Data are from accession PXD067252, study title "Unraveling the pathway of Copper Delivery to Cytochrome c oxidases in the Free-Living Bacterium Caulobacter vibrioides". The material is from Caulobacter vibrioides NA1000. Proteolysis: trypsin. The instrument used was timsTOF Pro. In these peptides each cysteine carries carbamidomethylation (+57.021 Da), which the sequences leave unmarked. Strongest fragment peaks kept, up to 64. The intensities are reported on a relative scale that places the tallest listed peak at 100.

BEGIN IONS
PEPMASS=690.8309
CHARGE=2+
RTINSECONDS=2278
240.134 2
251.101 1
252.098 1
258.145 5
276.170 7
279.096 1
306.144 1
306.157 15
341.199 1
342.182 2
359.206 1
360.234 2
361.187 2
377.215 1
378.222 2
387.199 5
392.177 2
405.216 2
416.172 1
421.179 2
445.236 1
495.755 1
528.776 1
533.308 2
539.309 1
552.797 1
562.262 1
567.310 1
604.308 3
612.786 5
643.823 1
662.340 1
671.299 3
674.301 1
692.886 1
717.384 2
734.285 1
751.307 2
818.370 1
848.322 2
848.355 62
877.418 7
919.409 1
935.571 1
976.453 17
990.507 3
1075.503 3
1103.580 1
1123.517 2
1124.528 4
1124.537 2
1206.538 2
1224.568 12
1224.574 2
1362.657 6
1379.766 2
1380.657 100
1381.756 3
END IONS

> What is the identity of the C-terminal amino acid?
Arginine, symbol R.

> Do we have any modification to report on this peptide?
No modifications to list.

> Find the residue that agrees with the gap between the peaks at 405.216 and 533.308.
With a residue mass of 128.095, lysine (K) matches the gap of 128.092.

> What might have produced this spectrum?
{"GVTFKPNTDDMR": "99%"}

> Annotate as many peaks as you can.
240.134  b3-H2O
258.145  b3
276.170  FK internal
306.157  y2
377.215  a4
387.199  b4-H2O
405.216  b4
416.172  y7-NH3²⁺
421.179  y3
533.308  b5
562.262  y9²⁺
612.786  y10²⁺
734.285  y6-NH3
751.307  y6
848.355  y7
976.453  y8
1075.503  b10
1123.517  y9
1206.538  b11
1224.568  y10
1380.657  precursor